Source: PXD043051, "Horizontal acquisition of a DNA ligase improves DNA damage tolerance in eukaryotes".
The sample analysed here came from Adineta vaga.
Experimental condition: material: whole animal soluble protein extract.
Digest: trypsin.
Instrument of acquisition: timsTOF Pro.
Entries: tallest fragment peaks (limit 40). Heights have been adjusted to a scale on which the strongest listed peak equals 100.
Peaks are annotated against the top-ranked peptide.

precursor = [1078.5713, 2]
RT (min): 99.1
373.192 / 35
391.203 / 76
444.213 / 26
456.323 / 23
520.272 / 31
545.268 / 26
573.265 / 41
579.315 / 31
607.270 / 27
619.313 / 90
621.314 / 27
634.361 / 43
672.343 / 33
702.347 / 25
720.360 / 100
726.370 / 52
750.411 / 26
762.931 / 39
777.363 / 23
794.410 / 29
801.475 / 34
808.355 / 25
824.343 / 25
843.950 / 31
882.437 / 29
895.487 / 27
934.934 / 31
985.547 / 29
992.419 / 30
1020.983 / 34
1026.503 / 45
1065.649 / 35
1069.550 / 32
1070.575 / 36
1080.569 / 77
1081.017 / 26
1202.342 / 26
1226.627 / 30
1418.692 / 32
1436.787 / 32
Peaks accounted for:
y(5) 520.272
y(8) +VYL 895.487
y(11) +SIM 1226.627
y(13) +PL 1436.787
b(3) +YIN 391.203
b(5) +ID 619.313
b(6) +T 720.360
b(3)-H2O 373.192
b(6)-H2O 702.347
parent-H2O²⁺ 1069.550
internal NIDT 444.213
Peptide candidates:
#1 YINIDTPLSIMVYLASNTK (fairly high)
Mods: none; Precursor error: +2.1 ppm; Observed mass: 2155.128 Da; Order taken from the database: Y1-N3, I4-D5, P7-L8, S9-M11, V12-L14, A15-K19